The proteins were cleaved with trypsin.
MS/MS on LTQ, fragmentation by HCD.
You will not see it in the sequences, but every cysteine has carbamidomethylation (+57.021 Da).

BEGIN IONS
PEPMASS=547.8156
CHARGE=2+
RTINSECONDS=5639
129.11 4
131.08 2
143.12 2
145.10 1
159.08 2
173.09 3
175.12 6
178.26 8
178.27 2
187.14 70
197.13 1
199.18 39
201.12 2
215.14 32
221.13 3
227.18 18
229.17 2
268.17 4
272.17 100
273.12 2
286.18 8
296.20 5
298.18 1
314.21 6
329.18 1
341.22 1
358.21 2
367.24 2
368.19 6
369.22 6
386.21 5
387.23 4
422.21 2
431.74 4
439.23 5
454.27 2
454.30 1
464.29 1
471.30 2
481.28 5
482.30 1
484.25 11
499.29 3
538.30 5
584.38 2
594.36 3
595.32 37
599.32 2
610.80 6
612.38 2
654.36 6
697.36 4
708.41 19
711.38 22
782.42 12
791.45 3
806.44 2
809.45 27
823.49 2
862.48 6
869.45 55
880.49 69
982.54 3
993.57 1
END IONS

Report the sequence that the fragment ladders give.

For the precursor at m/z 547.8156 in charge state 2+, the neutral mass is 1093.617 Da.

y series, C-terminal residue first, counted from water plus a proton (19.018):
y1 175.12: +156.10 = R
y3 439.23: +264.11 = a gap consistent with T + Y
y4 538.30: +99.07 = V
y5 595.32: +57.02 = G
y6 708.41: +113.09 = L/I
y7 809.45: +101.04 = T
y8 880.49: +71.04 = A
y9 993.57: +113.08 = L/I
Last y ion to whole peptide (MH+): 101.05 = T

b ladder as read from the N-terminus, with a proton (1.007) as the base:
b2 215.14: +214.13 = a gap consistent with L/I + T
b3 286.18: +71.04 = A
b4 387.23: +101.05 = T

Sequence with mass gaps: TLATLGV[264.11 Da]R. Mass does not tell L from I, so L stands for either.

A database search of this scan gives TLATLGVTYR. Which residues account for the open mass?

- TY: calculated 264.111, observed 264.11
Calculated mass 1093.613 Da; observed 1093.617 Da.

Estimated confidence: confident, 99%
Assignments:
- y1+, 175.12
- y3+, 439.23
- y4+, 538.30
- y5+, 595.32
- y6+, 708.41
- y7+, 809.45
- y8+, 880.49
- y9+, 993.57
- b2+, 215.14
- b3+, 286.18
- b4+, 387.23
- y3-NH3+, 422.21
- y7-H2O+, 791.45
- y8-H2O+, 862.48
- y8-H2O++, 431.74
- b2-H2O+, 197.13
- b3-H2O+, 268.17
- b4-H2O+, 369.22
- b5-H2O+, 482.30
- a2+, 187.14
- internal-AT-CO, 145.10
- internal-AT, 173.09
- internal-VT, 201.12
Looks chimeric with: LLSAGGLPDPR (2+, m/z 548.31): b2+ 227.18, y2+ 272.17, b3+ 314.21, y4+ 484.25, b6+ 499.29, b7+ 612.38, y6+ 654.36, y7+ 711.38, y8+ 782.42, y9+ 869.45, y10+ 982.54